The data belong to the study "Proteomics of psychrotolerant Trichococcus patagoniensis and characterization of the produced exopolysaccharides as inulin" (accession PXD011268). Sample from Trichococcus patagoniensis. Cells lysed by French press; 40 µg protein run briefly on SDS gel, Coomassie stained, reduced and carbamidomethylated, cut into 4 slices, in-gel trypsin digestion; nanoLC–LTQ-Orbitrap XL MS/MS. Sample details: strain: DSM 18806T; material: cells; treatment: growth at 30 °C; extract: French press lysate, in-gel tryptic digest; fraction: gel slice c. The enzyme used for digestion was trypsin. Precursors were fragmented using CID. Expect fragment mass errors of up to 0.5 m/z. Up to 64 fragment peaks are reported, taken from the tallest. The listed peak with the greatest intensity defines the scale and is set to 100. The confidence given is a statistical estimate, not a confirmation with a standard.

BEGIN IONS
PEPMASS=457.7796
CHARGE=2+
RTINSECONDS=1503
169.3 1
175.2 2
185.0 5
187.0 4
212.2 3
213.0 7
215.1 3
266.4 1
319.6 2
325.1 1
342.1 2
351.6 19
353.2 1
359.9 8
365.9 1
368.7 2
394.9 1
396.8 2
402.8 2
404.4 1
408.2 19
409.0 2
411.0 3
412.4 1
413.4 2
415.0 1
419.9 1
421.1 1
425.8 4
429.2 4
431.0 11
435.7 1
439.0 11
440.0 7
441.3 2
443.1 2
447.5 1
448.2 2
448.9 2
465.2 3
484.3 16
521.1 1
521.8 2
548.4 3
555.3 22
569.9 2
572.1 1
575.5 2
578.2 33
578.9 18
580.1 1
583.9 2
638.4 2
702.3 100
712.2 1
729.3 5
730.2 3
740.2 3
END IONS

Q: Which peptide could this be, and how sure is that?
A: VLM(+15.99)APVLR, probability 99%

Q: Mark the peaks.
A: 185.0 -> a(2), 213.0 -> b(2), 351.6 -> y(6)(2+), 359.9 -> b(3), 408.2 -> y(7)(2+), 431.0 -> b(4), 484.3 -> y(4), 555.3 -> y(5), 702.3 -> y(6), 740.2 -> b(7)

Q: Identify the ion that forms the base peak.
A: You are looking at y(6) at m/z 702.3, which corresponds to the last 6 residues (MAPVLR), charge 1+.

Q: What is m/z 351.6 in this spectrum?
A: The peak at m/z 351.6 belongs to y(6)(2+), i.e. the last 6 residues (MAPVLR), charge 2+.

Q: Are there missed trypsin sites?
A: None were missed.

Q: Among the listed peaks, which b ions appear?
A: b2, b3, b4 and b7.